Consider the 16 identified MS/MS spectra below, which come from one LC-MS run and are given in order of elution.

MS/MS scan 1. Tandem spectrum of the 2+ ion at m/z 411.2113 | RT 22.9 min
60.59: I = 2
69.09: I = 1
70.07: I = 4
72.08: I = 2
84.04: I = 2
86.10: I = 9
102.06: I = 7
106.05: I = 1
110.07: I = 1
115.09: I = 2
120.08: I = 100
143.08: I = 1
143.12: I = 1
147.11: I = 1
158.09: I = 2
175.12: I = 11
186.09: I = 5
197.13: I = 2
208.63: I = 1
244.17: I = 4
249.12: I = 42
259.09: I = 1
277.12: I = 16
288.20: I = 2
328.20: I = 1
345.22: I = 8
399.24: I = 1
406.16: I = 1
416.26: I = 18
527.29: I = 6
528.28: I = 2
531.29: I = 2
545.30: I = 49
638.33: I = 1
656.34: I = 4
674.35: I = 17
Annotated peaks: 175.12 -> y1 +R, 288.20 -> y2 +L, 345.22 -> y3 +G, 416.26 -> y4 +A, 208.63 -> y4^2+, 545.30 -> y5 +E, 674.35 -> y6 +E, 277.12 -> b2 +FE, 406.16 -> b3 +E, 158.09 -> y1-NH3, 328.20 -> y3-NH3, 399.24 -> y4-NH3, 527.29 -> y5-H2O, 656.34 -> y6-H2O, 249.12 -> a2, 259.09 -> int(EE), 84.04 -> immonium E-H2O, 86.10 -> immonium L/I, 102.06 -> immonium E, 120.08 -> immonium F
Peptide: FEEAGLR
Confidence in the match: 99%
PTMs: none
Monoisotopic mass: 820.4079 Da
Share of listed intensity explained: 90%
Taxon: Paracoccus denitrificans
Precursor neutral mass: 820.408 Da
Order taken from the database: none

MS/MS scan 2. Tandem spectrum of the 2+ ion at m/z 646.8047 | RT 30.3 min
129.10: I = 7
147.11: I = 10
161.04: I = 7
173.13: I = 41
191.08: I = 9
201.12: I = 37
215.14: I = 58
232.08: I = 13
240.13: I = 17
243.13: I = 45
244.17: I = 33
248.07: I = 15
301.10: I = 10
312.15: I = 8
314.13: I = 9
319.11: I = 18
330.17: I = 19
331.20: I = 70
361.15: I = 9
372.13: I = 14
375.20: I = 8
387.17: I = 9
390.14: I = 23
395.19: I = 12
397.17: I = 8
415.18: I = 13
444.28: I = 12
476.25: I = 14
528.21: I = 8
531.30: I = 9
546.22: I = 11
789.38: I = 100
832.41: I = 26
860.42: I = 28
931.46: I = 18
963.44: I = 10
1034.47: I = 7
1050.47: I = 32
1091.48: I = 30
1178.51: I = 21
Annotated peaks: 147.11 -> y1 +K, 331.20 -> y3 +PS, 444.28 -> y4 +I, 832.41 -> y8, 963.44 -> y9 +M, 1050.47 -> y10 +S, 243.13 -> b2 +LE, 330.17 -> b3 +S, 129.10 -> y1-H2O, 312.15 -> b3-H2O, 215.14 -> a2
Peptide: LESMGDTDIPSK
Confidence in the match: 99%
PTMs: none
Monoisotopic mass: 1291.5966 Da
Share of listed intensity explained: 35%
Taxon: Paracoccus denitrificans
Precursor neutral mass: 1291.595 Da
Order taken from the database: L1-E2, G5-D8, P10-S11

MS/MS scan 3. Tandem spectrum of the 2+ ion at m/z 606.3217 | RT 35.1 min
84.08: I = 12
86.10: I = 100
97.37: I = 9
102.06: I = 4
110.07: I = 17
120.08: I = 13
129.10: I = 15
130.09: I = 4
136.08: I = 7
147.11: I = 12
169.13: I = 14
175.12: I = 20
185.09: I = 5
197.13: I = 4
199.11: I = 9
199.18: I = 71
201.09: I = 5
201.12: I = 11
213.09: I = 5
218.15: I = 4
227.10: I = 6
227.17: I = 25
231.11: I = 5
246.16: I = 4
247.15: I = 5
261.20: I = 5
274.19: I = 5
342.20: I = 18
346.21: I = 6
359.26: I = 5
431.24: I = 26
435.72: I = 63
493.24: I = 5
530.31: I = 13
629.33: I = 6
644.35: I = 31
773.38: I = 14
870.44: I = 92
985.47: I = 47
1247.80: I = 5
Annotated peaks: 175.12 -> y1 +R, 246.16 -> y2 +A, 431.24 -> y4 +GQ, 530.31 -> y5 +V, 644.35 -> y6 +N, 773.38 -> y7 +E, 870.44 -> y8 +P, 435.72 -> y8^2+, 985.47 -> y9 +D, 493.24 -> y9^2+, 227.17 -> b2 +LL, 342.20 -> b3 +D, 199.18 -> a2, 185.09 -> int(DP-CO), 199.11 -> int(PE-CO), 213.09 -> int(DP), 227.10 -> int(PE), 86.10 -> immonium L/I, 102.06 -> immonium E
Peptide: LLDPENVGQAR
Confidence in the match: 99%
PTMs: none
Monoisotopic mass: 1210.6306 Da
Share of listed intensity explained: 77%
Taxon: Paracoccus denitrificans
Precursor neutral mass: 1210.629 Da
Order taken from the database: G8-Q9

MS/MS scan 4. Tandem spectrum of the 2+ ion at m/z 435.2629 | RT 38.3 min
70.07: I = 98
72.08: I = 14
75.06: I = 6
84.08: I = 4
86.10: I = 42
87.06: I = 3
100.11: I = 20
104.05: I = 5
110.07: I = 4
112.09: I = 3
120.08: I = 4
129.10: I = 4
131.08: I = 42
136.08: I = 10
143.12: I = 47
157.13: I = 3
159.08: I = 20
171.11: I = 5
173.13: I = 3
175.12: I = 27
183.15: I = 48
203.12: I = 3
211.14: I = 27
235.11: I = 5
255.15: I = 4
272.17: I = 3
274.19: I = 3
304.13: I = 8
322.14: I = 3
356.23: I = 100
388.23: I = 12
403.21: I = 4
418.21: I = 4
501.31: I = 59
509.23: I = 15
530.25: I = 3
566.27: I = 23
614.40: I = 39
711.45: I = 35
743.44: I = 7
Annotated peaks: 175.12 -> y1 +R, 274.19 -> y2 +V, 388.23 -> y3 +N, 501.31 -> y4 +L, 614.40 -> y5 +L, 711.45 -> y6 +P, 356.23 -> y6^2+, 159.08 -> b2 +SA, 131.08 -> a2, 183.15 -> int(PL-CO), 211.14 -> int(PL), 70.07 -> immonium P, 72.08 -> immonium V, 86.10 -> immonium L/I, 87.06 -> immonium N, 112.09 -> immonium R-NH3
Peptide: SAPLLNVR
Confidence in the match: 99%
PTMs: none
Monoisotopic mass: 868.5131 Da
Share of listed intensity explained: 74%
Taxon: Paracoccus denitrificans
Precursor neutral mass: 868.511 Da
Order taken from the database: S1-A2

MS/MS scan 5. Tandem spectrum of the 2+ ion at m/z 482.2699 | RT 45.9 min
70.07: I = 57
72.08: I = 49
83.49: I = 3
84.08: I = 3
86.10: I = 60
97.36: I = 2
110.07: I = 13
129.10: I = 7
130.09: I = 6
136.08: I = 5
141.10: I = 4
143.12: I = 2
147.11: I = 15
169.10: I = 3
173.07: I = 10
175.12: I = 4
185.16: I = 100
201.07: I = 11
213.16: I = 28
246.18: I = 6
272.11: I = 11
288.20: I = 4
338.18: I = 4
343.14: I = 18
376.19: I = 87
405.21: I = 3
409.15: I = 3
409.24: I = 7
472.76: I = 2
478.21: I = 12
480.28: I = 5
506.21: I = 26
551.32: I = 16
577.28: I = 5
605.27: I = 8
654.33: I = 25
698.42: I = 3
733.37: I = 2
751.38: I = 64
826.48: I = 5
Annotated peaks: 147.11 -> y1 +K, 246.18 -> y2 +V, 409.24 -> y3 +Y, 480.28 -> y4 +A, 551.32 -> y5 +A, 654.33 -> y6 +C, 751.38 -> y7 +P, 376.19 -> y7^2+, 213.16 -> b2 +VL, 129.10 -> y1-H2O, 130.09 -> y1-NH3, 185.16 -> a2, 173.07 -> int(PC-CO), 201.07 -> int(PC), 272.11 -> int(PCA), 343.14 -> int(PCAA), 405.21 -> int(AAYV), 409.15 -> int(CAAY), 506.21 -> int(PCAAY), 605.27 -> int(PCAAYV), 70.07 -> immonium P, 72.08 -> immonium V, 84.08 -> immonium K-NH3, 86.10 -> immonium L/I, 136.08 -> immonium Y
Peptide: VLPCAAYVK
Confidence in the match: 90%
Taxon: Paracoccus denitrificans
Precursor neutral mass: 962.525 Da

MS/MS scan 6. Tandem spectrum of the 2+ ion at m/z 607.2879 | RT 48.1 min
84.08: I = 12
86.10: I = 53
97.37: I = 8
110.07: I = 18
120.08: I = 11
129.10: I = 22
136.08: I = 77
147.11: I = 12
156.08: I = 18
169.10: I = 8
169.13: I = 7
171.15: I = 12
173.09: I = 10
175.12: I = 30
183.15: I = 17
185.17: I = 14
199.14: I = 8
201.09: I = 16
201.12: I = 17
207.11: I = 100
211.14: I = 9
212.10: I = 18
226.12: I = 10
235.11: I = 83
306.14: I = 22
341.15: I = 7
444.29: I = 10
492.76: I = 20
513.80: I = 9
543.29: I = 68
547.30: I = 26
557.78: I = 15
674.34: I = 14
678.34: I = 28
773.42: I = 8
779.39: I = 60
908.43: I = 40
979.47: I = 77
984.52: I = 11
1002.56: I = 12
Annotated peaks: 175.12 -> y1 +R, 444.29 -> y4 +GIV, 547.30 -> y5 +C, 678.34 -> y6 +M, 779.39 -> y7 +T, 908.43 -> y8 +E, 979.47 -> y9 +A, 235.11 -> b2 +AY, 306.14 -> b3 +A, 207.11 -> a2, 173.09 -> int(AE-CO), 201.09 -> int(AE), 86.10 -> immonium L/I, 136.08 -> immonium Y
Peptide: AYAETMCGIVR
Confidence in the match: 90%
Taxon: Paracoccus denitrificans
Precursor neutral mass: 1212.561 Da

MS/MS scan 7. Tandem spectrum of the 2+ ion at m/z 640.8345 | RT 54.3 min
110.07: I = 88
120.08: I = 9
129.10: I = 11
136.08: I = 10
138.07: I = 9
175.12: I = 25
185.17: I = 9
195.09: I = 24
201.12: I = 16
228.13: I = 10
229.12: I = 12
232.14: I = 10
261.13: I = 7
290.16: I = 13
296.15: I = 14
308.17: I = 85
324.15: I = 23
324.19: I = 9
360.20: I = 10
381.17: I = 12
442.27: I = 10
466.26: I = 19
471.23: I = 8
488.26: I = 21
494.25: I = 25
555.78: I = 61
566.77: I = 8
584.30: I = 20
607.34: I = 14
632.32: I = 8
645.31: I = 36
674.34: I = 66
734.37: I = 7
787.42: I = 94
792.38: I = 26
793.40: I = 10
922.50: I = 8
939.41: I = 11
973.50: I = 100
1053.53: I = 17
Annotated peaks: 175.12 -> y1 +R, 232.14 -> y2 +G, 360.20 -> y3 +Q, 488.26 -> y4 +Q, 674.34 -> y5 +W, 787.42 -> y6 +L, 973.50 -> y7 +W, 555.78 -> y8^2+ +H, 584.30 -> y9^2+ +G, 308.17 -> b3 +IGH, 494.25 -> b4 +W, 607.34 -> b5 +L, 471.23 -> y4-NH3, 290.16 -> b3-H2O, 466.26 -> a4, 632.32 -> prec-NH3^2+, 195.09 -> int(GH), 296.15 -> int(HW-CO), 324.15 -> int(HW), 381.17 -> int(GHW), 110.07 -> immonium H
Peptide: IGHWLWQQGR
Confidence in the match: 99%
PTMs: none
Monoisotopic mass: 1279.6574 Da
Share of listed intensity explained: 76%
Taxon: Paracoccus denitrificans
Precursor neutral mass: 1279.654 Da
Order taken from the database: none

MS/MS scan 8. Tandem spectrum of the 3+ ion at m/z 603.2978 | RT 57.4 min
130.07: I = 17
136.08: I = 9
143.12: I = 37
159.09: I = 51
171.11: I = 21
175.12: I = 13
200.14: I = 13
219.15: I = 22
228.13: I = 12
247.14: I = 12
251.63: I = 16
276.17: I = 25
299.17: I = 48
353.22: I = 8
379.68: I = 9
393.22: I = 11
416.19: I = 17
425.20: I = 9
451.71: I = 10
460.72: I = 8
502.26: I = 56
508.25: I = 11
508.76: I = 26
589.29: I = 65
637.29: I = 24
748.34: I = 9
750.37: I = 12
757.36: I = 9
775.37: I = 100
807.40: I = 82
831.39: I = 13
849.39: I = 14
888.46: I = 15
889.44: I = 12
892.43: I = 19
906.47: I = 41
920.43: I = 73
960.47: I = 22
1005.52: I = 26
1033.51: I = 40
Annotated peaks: 175.12 -> y1 +R, 276.17 -> y2 +T, 502.26 -> y4 +PE, 251.63 -> y4^2+, 589.29 -> y5 +S, 775.37 -> y6 +W, 888.46 -> y7 +I, 748.34 -> b6, 849.39 -> b7 +T, 425.20 -> b7^2+, 920.43 -> b8 +A, 460.72 -> b8^2+, 1033.51 -> b9 +I, 757.36 -> y6-H2O, 379.68 -> y6-NH3^2+, 831.39 -> b7-H2O, 416.19 -> b7-H2O^2+, 451.71 -> b8-H2O^2+, 508.25 -> b9-H2O^2+, 892.43 -> a8, 1005.52 -> a9, 136.08 -> immonium Y, 159.09 -> immonium W
Peptide: YARPEMTAIWSPETR
Confidence in the match: 99%
PTMs: none
Monoisotopic mass: 1806.8723 Da
Share of listed intensity explained: 60%
Taxon: Paracoccus denitrificans
Precursor neutral mass: 1806.872 Da
Order taken from the database: Y1-M6, P12-E13
Another precursor seems to contribute: AVQVGIEDAFR (2+), giving 171.11 -> b2, 299.17 -> b3, 393.22 -> y3, 637.29 -> y5, 750.37 -> y6, 807.40 -> y7, 906.47 -> y8

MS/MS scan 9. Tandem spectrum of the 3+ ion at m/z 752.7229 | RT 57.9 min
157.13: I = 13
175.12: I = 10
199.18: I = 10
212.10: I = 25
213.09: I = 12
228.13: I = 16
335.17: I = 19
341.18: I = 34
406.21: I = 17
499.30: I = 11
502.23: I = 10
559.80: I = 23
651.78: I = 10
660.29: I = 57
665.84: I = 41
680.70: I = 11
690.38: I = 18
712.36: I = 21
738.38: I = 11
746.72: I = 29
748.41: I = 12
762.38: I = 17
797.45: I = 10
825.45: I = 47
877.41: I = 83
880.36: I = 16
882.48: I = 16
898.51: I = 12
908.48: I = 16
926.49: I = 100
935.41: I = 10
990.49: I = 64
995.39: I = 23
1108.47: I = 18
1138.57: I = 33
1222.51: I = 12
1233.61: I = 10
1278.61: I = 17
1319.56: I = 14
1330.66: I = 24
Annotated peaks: 335.17 -> y3 +GMK, 406.21 -> y4 +A, 762.38 -> y7 +ENI, 877.41 -> y8 +D, 990.49 -> y9 +I, 559.80 -> y10^2+ +K, 1233.61 -> y11 +D, 1330.66 -> y12 +P, 665.84 -> y12^2+, 680.70 -> y18^3+, 502.23 -> b4, 712.36 -> b6 +PL, 825.45 -> b7 +L, 926.49 -> b8 +T, 1138.57 -> b10 +PD, 690.38 -> b12^2+ +KI, 908.48 -> b8-H2O, 797.45 -> a7, 746.72 -> prec-H2O^3+, 213.09 -> int(PD), 228.13 -> int(NI), 341.18 -> int(PDK)
Peptide: SEERPLLTPDKIDENIAGMK
Confidence in the match: 99%
PTMs: none
Monoisotopic mass: 2255.1467 Da
Share of listed intensity explained: 69%
Taxon: Paracoccus denitrificans
Precursor neutral mass: 2255.147 Da
Order taken from the database: S1-E2, E3-R4, P5-L6, E14-I16, G18-K20

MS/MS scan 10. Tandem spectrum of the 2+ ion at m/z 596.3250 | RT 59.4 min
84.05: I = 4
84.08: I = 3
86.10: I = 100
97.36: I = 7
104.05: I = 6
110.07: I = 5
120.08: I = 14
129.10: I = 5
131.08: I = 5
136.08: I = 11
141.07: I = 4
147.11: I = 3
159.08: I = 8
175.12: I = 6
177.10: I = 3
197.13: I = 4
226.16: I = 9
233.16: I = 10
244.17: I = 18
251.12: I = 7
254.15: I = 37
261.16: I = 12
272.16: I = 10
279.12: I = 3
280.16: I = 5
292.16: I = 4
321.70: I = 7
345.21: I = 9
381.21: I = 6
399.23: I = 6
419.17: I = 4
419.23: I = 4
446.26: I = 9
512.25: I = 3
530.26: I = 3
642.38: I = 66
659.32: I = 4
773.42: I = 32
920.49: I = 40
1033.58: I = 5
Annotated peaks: 147.11 -> y1 +K, 244.17 -> y2 +P, 345.21 -> y3 +T, 446.26 -> y4 +T, 642.38 -> y6 +PV, 321.70 -> y6^2+, 773.42 -> y7 +M, 920.49 -> y8 +F, 1033.58 -> y9 +I, 159.08 -> b2 +GT, 272.16 -> b3 +I, 419.23 -> b4 +F, 129.10 -> y1-H2O, 226.16 -> y2-H2O, 141.07 -> b2-H2O, 254.15 -> b3-H2O, 131.08 -> a2, 197.13 -> int(PV), 233.16 -> int(IF-CO), 251.12 -> int(FM-CO), 261.16 -> int(IF), 279.12 -> int(FM), 399.23 -> int(PVTT), 84.08 -> immonium K-NH3, 86.10 -> immonium L/I, 104.05 -> immonium M, 120.08 -> immonium F
Peptide: GTIFMPVTTPK
Confidence in the match: 99%
PTMs: none
Monoisotopic mass: 1190.6369 Da
Share of listed intensity explained: 87%
Taxon: Paracoccus denitrificans
Precursor neutral mass: 1190.635 Da
Order taken from the database: G1-T2, P6-V7

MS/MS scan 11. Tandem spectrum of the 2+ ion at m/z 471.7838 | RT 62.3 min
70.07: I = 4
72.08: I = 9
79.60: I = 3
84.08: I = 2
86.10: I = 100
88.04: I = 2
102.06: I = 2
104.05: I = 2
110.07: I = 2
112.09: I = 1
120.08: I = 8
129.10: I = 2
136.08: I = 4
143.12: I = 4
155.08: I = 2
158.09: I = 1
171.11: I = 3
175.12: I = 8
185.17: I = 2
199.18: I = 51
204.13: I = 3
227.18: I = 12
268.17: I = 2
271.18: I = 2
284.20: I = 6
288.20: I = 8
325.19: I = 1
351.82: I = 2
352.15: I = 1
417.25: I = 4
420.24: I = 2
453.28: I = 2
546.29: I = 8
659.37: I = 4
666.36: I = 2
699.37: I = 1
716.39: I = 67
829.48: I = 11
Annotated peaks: 175.12 -> y1 +R, 288.20 -> y2 +I, 417.25 -> y3 +E, 546.29 -> y4 +E, 659.37 -> y5 +L, 716.39 -> y6 +G, 829.48 -> y7 +L, 227.18 -> b2 +LL, 284.20 -> b3 +G, 158.09 -> y1-NH3, 271.18 -> y2-NH3, 699.37 -> y6-NH3, 199.18 -> a2, 143.12 -> int(LG-CO), 171.11 -> int(LG), 86.10 -> immonium L/I, 102.06 -> immonium E, 112.09 -> immonium R-NH3
Peptide: LLGLEEIR
Confidence in the match: 99%
PTMs: none
Monoisotopic mass: 941.5546 Da
Share of listed intensity explained: 84%
Taxon: Paracoccus denitrificans
Precursor neutral mass: 941.553 Da
Order taken from the database: none

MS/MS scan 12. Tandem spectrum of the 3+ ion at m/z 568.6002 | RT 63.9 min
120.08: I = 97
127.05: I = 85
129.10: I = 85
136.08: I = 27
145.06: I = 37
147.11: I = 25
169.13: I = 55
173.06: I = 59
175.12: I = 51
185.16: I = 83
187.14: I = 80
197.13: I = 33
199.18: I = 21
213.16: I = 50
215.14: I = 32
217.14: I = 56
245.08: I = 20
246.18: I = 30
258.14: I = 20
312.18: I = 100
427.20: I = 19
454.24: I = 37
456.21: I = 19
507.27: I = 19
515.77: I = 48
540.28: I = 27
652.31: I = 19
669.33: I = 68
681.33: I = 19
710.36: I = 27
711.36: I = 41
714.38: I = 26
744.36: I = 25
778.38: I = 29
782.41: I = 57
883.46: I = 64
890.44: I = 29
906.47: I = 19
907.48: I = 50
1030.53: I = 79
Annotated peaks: 175.12 -> y1 +R, 312.18 -> y2 +H, 427.20 -> y3 +D, 669.33 -> y5 +EI, 782.41 -> y6 +L, 883.46 -> y7 +T, 1030.53 -> y8 +F, 515.77 -> y8^2+, 173.06 -> b2 +GD, 145.06 -> a2, 187.14 -> int(TL-CO), 197.13 -> int(TL-H2O), 215.14 -> int(TL), 245.08 -> int(DE), 258.14 -> int(SGI), 120.08 -> immonium F
Peptide: GDEDSGIFTLEIDHR
Confidence in the match: 99%
PTMs: none
Monoisotopic mass: 1702.7798 Da
Share of listed intensity explained: 49%
Taxon: Paracoccus denitrificans
Precursor neutral mass: 1702.779 Da
Order taken from the database: G1-D2, E3-I7, E11-I12

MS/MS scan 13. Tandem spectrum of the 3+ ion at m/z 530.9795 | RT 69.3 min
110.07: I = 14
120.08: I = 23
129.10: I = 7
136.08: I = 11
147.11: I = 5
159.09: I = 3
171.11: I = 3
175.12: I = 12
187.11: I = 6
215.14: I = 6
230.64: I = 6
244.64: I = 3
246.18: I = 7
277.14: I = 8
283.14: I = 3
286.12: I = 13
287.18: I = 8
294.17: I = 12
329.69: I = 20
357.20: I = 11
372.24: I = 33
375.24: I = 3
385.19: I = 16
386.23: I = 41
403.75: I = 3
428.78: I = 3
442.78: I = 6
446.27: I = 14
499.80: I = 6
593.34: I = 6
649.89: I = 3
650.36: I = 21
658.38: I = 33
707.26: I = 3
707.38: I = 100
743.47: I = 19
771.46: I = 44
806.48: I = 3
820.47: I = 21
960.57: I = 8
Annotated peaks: 175.12 -> y1 +R, 375.24 -> y3 +TV, 446.27 -> y4 +A, 593.34 -> y5 +F, 650.36 -> y6 +G, 707.38 -> y7 +G, 820.47 -> y8 +I, 294.17 -> b2 +HR, 244.64 -> b4^2+ +PP, 658.38 -> b6 +LG, 329.69 -> b6^2+, 771.46 -> b7 +L, 386.23 -> b7^2+, 442.78 -> b8^2+ +I, 499.80 -> b10^2+ +GG, 277.14 -> b2-NH3, 187.11 -> b3-H2O^2+, 743.47 -> a7, 171.11 -> int(LG), 110.07 -> immonium H, 120.08 -> immonium F
Peptide: HRPPLGLIGGFATVR
Confidence in the match: 99%
PTMs: none
Monoisotopic mass: 1589.9154 Da
Share of listed intensity explained: 73%
Taxon: Paracoccus denitrificans
Precursor neutral mass: 1589.917 Da
Order taken from the database: H1-R2, L5-G6, T13-V14

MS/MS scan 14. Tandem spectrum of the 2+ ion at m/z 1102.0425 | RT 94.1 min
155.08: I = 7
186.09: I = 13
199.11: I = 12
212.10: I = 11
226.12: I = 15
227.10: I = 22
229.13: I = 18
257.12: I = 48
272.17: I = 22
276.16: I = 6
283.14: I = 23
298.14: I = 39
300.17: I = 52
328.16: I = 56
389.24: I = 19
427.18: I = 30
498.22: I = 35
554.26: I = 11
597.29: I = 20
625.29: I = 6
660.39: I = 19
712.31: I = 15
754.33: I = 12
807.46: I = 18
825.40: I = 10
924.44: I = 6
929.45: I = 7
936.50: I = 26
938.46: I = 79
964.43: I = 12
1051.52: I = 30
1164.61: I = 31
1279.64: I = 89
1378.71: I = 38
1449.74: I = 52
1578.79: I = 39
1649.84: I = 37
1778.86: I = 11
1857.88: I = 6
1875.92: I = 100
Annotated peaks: 276.16 -> y2 +EK, 389.24 -> y3 +L, 660.39 -> y6 +GTL, 807.46 -> y7 +F, 936.50 -> y8 +E, 1051.52 -> y9 +D, 1164.61 -> y10 +L, 1279.64 -> y11 +D, 1378.71 -> y12 +V, 1449.74 -> y13 +A, 1578.79 -> y14 +E, 1649.84 -> y15 +A, 1778.86 -> y16 +E, 1875.92 -> y17 +P, 938.46 -> y17^2+, 186.09 -> b3 +GAG, 257.12 -> b4 +A, 328.16 -> b5 +A, 554.26 -> b7 +PE, 625.29 -> b8 +A, 754.33 -> b9 +E, 924.44 -> b11 +AV, 929.45 -> y17-H2O^2+, 229.13 -> a4, 300.17 -> a5, 199.11 -> int(PE-CO), 227.10 -> int(PE), 298.14 -> int(APE), 427.18 -> int(PEAE), 498.22 -> int(PEAEA), 597.29 -> int(PEAEAV)
Peptide: GAGAAPEAEAVDLDEFGTLLEK
Confidence in the match: 99%
PTMs: none
Monoisotopic mass: 2202.0692 Da
Share of listed intensity explained: 89%
Taxon: Paracoccus denitrificans
Precursor neutral mass: 2202.070 Da
Order taken from the database: G1-G3, G17-L19, E21-K22

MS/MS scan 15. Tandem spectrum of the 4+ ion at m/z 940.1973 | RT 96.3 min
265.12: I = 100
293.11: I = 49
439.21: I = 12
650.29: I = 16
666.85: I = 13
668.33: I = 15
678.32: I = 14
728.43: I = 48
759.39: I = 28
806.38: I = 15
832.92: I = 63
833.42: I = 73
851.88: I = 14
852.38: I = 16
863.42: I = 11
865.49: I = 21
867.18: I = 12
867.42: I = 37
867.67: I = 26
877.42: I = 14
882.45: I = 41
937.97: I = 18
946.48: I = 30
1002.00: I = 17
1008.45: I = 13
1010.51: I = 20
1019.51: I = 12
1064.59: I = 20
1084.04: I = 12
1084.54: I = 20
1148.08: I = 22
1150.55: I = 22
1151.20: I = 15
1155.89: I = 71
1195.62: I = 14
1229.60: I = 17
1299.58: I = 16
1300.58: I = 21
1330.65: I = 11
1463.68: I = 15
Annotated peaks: 728.43 -> y6, 865.49 -> y7 +H, 1064.59 -> y9 +AQ, 1195.62 -> y10 +M, 666.85 -> y11^2+ +H, 759.39 -> y13^2+ +GQ, 832.92 -> y14^2+ +F, 882.45 -> y15^2+ +V, 946.48 -> y16^2+ +Q, 1010.51 -> y17^2+ +Q, 1084.04 -> y18^2+ +F, 1148.08 -> y20^2+ +GA, 1229.60 -> y21^2+ +Y, 1330.65 -> y23^2+ +AM, 1155.89 -> y30^3+, 867.18 -> y30^4+, 293.11 -> b2 +YE, 1300.58 -> b11, 937.97 -> y16-NH3^2+, 1002.00 -> y17-NH3^2+, 265.12 -> a2, 678.32 -> int(PSNELH), 833.42 -> y14^2+ iso1, 867.42 -> y30^4+ iso1, 867.67 -> y30^4+ iso2, 1084.54 -> y18^2+ iso1
Peptide: YEPSNELHQAMYGAFQQVFGQHMAQHPIELTR
Confidence in the match: 90%
PTMs: none
Monoisotopic mass: 3756.7566 Da
Share of listed intensity explained: 80%
Taxon: Paracoccus denitrificans
Precursor neutral mass: 3756.760 Da
Order taken from the database: Y1-E2, P3-Q9, A10-M11, G13-A14, G20-Q21, A24-Q25, P27-R32

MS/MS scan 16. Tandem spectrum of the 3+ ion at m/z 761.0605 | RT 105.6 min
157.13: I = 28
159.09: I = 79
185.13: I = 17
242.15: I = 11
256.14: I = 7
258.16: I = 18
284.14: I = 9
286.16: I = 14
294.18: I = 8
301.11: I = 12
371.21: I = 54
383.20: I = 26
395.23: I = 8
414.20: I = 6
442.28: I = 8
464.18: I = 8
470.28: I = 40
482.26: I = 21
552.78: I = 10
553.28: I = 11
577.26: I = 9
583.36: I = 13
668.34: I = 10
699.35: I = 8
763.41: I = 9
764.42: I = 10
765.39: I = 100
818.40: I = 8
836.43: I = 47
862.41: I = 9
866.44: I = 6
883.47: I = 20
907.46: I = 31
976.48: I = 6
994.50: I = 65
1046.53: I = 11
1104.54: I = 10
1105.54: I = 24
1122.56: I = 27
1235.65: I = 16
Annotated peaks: 294.18 -> y2 +FK, 395.23 -> y3 +T, 482.26 -> y4 +S, 668.34 -> y5 +W, 765.39 -> y6 +P, 383.20 -> y6^2+, 836.43 -> y7 +A, 907.46 -> y8 +A, 994.50 -> y9 +S, 1122.56 -> y10 +Q, 1235.65 -> y11 +L, 185.13 -> b2 +AI, 371.21 -> b3 +W, 470.28 -> b4 +V, 583.36 -> b5 +L, 883.47 -> b8 +GNE, 1046.53 -> b9 +Y, 976.48 -> y9-H2O, 1104.54 -> y10-H2O, 1105.54 -> y10-NH3, 552.78 -> y10-H2O^2+, 866.44 -> b8-NH3, 157.13 -> a2, 442.28 -> a4, 242.15 -> int(LQ), 256.14 -> int(PW-CO), 258.16 -> int(WV-CO), 284.14 -> int(PW), 286.16 -> int(WV), 301.11 -> int(GNE), 414.20 -> int(LGNE), 464.18 -> int(GNEY), 159.09 -> immonium W, 553.28 -> y10-H2O^2+ iso1
Peptide: AIWVLGNEYLQSAAPWSTFK
Confidence in the match: 99%
PTMs: none
Monoisotopic mass: 2280.1579 Da
Share of listed intensity explained: 94%
Taxon: Paracoccus denitrificans
Precursor neutral mass: 2280.160 Da
Order taken from the database: A1-I2, G6-E8, F19-K20

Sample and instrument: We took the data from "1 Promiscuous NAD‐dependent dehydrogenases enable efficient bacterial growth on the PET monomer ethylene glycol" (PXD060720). organism=Paracoccus denitrificans SD1. The study asks which enzymes let Paracoccus denitrificans grow on the PET monomer ethylene glycol. Label-free whole-cell proteomics compared cells grown on ethylene glycol with cells grown on glyoxylate, and also profiled laboratory-evolved strains grown on ethylene glycol. The protease here was trypsin. Measured on Orbitrap Exploris 480 (HCD).